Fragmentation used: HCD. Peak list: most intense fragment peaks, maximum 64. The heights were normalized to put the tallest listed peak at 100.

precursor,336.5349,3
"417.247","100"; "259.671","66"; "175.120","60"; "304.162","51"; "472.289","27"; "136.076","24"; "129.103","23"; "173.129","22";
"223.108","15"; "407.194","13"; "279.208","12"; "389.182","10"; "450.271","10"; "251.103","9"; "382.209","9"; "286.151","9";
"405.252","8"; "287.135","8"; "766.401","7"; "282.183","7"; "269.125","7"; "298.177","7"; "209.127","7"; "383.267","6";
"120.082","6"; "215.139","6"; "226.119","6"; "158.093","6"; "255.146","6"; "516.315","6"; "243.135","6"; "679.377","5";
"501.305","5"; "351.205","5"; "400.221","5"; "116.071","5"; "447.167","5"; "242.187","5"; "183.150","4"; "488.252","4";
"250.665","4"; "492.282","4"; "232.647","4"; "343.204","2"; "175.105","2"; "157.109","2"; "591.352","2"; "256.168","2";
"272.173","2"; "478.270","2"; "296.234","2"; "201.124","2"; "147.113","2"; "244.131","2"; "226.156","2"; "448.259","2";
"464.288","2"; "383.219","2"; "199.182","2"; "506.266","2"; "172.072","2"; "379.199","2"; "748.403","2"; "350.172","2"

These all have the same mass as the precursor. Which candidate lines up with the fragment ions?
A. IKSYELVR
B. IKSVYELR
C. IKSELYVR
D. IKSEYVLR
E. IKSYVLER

Candidate E.

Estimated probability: 98%
Peak annotations:
mz,ion
417.247,y3
175.120,y1
304.162,y2
136.076,Imm-Y
223.108,int(SY-CO)
251.103,int(SY)
286.151,y2-H2O
287.135,y2-NH3
209.127,y3++
215.139,int(LE-CO)
158.093,y1-NH3
516.315,y4
243.135,int(LE)
679.377,y5
400.221,y3-NH3
242.187,b2
492.282,b4
157.109,y1-H2O
591.352,b5
478.270,int(KSYV)
464.288,a4
379.199,int(KSY)
748.403,y6-H2O
350.172,int(SYV)